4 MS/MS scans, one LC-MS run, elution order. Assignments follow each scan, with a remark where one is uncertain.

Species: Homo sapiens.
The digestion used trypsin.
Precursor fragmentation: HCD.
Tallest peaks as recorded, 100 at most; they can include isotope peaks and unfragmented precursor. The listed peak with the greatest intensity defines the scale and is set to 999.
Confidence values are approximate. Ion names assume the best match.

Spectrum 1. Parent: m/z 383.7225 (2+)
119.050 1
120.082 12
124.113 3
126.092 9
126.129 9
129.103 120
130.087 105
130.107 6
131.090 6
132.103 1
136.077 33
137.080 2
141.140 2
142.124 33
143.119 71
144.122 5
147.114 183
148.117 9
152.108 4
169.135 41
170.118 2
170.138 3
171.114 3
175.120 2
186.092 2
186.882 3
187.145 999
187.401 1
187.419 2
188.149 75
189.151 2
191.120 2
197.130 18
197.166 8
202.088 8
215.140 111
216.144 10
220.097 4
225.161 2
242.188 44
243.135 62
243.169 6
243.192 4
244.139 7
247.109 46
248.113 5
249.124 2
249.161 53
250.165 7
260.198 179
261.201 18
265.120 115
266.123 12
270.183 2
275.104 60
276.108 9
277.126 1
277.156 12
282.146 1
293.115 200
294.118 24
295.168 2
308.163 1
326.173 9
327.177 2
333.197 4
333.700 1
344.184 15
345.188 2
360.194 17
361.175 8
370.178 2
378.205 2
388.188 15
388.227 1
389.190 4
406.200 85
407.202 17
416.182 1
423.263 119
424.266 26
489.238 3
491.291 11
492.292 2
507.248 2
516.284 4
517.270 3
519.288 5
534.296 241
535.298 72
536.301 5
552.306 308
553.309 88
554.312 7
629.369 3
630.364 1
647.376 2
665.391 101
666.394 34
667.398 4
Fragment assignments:
y(1)-H2O: 129.103
y(1)-NH3: 130.087
y(1)-H2O isotope: 130.107
y(1)-NH3 isotope: 131.090
imm. Y: 136.077
imm. Y isotope: 137.080
y(1): 147.114
y(1) isotope: 148.117
a(2): 187.145
a(2) isotope: 188.149
a(2) 2nd isotope: 189.151
b(2)-H2O: 197.130
b(2): 215.140
b(2) isotope: 216.144
y(2)-H2O: 242.188
LE internal: 243.135
y(2)-NH3: 243.169
y(2)-H2O isotope: 243.192
LE internal isotope: 244.139
YI-CO internal: 249.161
YI-CO internal isotope: 250.165
y(2): 260.198
y(2) isotope: 261.201
EY-CO internal: 265.120
EY-CO internal isotope: 266.123
EY-H2O internal: 275.104
EY-H2O internal isotope: 276.108
YI internal: 277.156
EY internal: 293.115
EY internal isotope: 294.118
b(3)-H2O: 326.173
b(3)-H2O isotope: 327.177
y(5)++: 333.197
y(5)++ isotope: 333.700
b(3): 344.184
b(3) isotope: 345.188
LEY-H2O internal: 388.188
LEY-H2O internal isotope: 389.190
LEY internal: 406.200
LEY internal isotope: 407.202
y(3): 423.263
y(3) isotope: 424.266
b(4)-H2O: 489.238
b(4): 507.248
LEYI internal: 519.288
y(4)-H2O: 534.296
y(4)-H2O isotope: 535.298
y(4)-H2O 2nd isotope: 536.301
y(4): 552.306
y(4) isotope: 553.309
y(4) 2nd isotope: 554.312
y(5)-H2O: 647.376
y(5): 665.391
y(5) isotope: 666.394
y(5) 2nd isotope: 667.398
Candidate sequences:
1) TLEYIK, probability 0.75
2) TIEYLK, probability 0.20
These differ only by I and L, which have the same mass.
Measured neutral mass: 765.430 Da

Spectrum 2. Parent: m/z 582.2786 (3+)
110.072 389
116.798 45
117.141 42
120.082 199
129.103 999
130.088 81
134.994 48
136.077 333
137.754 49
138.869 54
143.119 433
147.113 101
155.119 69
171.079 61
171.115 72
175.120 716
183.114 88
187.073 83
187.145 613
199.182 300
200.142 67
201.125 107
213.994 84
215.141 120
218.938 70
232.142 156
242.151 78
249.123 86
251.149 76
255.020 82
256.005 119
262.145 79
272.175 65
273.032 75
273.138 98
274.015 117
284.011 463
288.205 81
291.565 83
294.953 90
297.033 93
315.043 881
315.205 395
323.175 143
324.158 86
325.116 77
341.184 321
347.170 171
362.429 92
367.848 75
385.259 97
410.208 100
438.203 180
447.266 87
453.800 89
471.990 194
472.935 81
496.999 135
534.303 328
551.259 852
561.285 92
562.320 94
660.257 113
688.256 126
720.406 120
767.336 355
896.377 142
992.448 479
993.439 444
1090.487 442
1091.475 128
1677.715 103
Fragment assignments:
imm. F: 120.082
y(1): 175.120
PPE internal: 324.158
y(3): 347.170
b(5)-H2O: 438.203
y(5): 551.259
y(7): 767.336
y(8): 896.377
y(9): 993.439
y(10): 1090.487
Candidate sequences:
1) (-17.03)-QGSLSAKPPESEGFGDR, probability 0.90
Error: +4.3 ppm | Share of listed intensity explained: 25% | Species: Homo sapiens | Measured neutral mass: 1743.814 Da

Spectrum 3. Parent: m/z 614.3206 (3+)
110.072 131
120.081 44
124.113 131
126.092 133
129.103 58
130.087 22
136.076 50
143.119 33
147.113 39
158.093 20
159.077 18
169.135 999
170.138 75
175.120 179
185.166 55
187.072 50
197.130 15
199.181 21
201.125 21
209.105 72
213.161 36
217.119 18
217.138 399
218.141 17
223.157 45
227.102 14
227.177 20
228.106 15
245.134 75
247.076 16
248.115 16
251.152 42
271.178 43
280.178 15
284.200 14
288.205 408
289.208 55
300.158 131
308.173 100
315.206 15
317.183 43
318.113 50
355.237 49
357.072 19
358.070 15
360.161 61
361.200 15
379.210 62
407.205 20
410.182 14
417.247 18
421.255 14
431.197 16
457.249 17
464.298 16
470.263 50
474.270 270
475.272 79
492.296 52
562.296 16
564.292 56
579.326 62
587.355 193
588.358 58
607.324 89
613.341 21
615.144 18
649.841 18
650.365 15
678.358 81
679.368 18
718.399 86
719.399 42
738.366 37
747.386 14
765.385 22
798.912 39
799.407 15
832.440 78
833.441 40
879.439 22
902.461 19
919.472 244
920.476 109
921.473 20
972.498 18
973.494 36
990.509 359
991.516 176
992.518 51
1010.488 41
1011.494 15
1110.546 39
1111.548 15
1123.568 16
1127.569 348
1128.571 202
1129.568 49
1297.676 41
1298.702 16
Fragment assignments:
imm. H: 110.072
imm. K(ac)-NH3: 126.092
imm. K(ac): 143.119
y(1)-NH3: 158.093
AS internal: 159.077
y(1): 175.120
DA internal: 187.072
HA internal: 209.105
a(2): 217.138
a(2) isotope: 218.141
b(2): 245.134
MD internal: 247.076
y(2)-NH3: 271.178
K(+42.01)H-CO internal: 280.178
LK(+42.01) internal: 284.200
y(2): 288.205
y(2) isotope: 289.208
DAL internal: 300.158
K(+42.01)H internal: 308.173
MDA internal: 318.113
ALK(+42.01) internal: 355.237
b(3): 360.161
K(+42.01)HA internal: 379.210
HASN internal: 410.182
y(3): 417.247
LK(+42.01)H internal: 421.255
b(4): 431.197
DALK(+42.01) internal: 470.263
y(4): 474.270
y(4) isotope: 475.272
ALK(+42.01)H internal: 492.296
y(10)++: 564.292
y(5): 587.355
y(5) isotope: 588.358
y(6): 718.399
y(6) isotope: 719.399
y(14)++: 798.912
y(14)++ isotope: 799.407
y(7): 832.440
y(7) isotope: 833.441
y(8): 919.472
y(8) isotope: 920.476
y(8) 2nd isotope: 921.473
y(9)-H2O: 972.498
y(9): 990.509
y(9) isotope: 991.516
y(9) 2nd isotope: 992.518
y(10)-NH3: 1110.546
y(10)-NH3 isotope: 1111.548
b(10): 1123.568
y(10): 1127.569
y(10) isotope: 1128.571
y(10) 2nd isotope: 1129.568
y(11): 1297.676
Candidate sequences:
1) LMDALK(+42.01)HASNMLGELR, probability 0.99
Error: +3.5 ppm | Share of listed intensity explained: 67% | Species: Homo sapiens | Measured neutral mass: 1839.940 Da

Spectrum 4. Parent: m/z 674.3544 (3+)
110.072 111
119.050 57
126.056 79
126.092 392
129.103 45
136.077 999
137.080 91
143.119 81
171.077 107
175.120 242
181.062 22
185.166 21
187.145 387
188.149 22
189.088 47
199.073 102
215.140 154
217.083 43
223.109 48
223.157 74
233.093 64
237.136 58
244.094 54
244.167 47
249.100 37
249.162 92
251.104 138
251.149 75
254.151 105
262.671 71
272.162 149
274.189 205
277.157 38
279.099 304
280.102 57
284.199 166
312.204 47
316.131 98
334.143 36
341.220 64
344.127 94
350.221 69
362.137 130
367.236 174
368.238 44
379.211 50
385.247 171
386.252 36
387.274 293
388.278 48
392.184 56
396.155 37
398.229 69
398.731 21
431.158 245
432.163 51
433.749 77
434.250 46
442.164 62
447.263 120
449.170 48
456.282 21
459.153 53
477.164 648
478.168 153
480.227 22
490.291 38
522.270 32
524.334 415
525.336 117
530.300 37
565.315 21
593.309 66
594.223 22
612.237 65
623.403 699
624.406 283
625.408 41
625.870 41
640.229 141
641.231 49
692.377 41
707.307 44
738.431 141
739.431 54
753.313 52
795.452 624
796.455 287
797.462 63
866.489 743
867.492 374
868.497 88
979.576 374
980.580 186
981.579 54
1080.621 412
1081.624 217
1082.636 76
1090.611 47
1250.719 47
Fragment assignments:
imm. H: 110.072
imm. K(ac)-NH3: 126.092
imm. Y: 136.077
imm. Y isotope: 137.080
imm. K(ac): 143.119
y(1): 175.120
TL-CO internal: 187.145
TL-CO internal isotope: 188.149
a(2): 189.088
b(2)-H2O: 199.073
TL internal: 215.140
b(2): 217.083
SY-CO internal: 223.109
HI-CO internal: 223.157
SY-H2O internal: 233.093
VH internal: 237.136
AGD internal: 244.094
K(+42.01)T-CO internal: 244.167
YL-CO internal: 249.162
SY internal: 251.104
HI internal: 251.149
K(+42.01)T-H2O internal: 254.151
y(4)++: 262.671
K(+42.01)T internal: 272.162
y(2): 274.189
YL internal: 277.157
YD internal: 279.099
YD internal isotope: 280.102
LK(+42.01) internal: 284.199
y(5)++: 312.204
VHI internal: 350.221
b(3)-H2O: 362.137
LK(+42.01)T-H2O internal: 367.236
LK(+42.01)T-H2O internal isotope: 368.238
LK(+42.01)T internal: 385.247
LK(+42.01)T internal isotope: 386.252
y(3): 387.274
y(3) isotope: 388.278
DYL internal: 392.184
y(7)++: 398.229
y(7)++ isotope: 398.731
y(8)++: 433.749
y(8)++ isotope: 434.250
YDY internal: 442.164
YLK(+42.01) internal: 447.263
K(+42.01)TLA internal: 456.282
b(4)-H2O: 477.164
b(4)-H2O isotope: 478.168
y(9)++: 490.291
y(4): 524.334
y(4) isotope: 525.336
y(5): 623.403
y(5) isotope: 624.406
y(5) 2nd isotope: 625.408
y(11)++: 625.870
b(5)-H2O: 640.229
b(5)-H2O isotope: 641.231
y(6): 738.431
y(6) isotope: 739.431
b(6)-H2O: 753.313
y(7): 795.452
y(7) isotope: 796.455
y(7) 2nd isotope: 797.462
y(8): 866.489
y(8) isotope: 867.492
y(8) 2nd isotope: 868.497
y(9): 979.576
y(9) isotope: 980.580
y(9) 2nd isotope: 981.579
y(10): 1080.621
y(10) isotope: 1081.624
y(10) 2nd isotope: 1082.636
y(11): 1250.719
Candidate sequences:
1) ESYDYLK(+42.01)TLAGDVHIVR, probability 0.99
Error: +7.3 ppm | Share of listed intensity explained: 89% | Species: Homo sapiens | Measured neutral mass: 2020.041 Da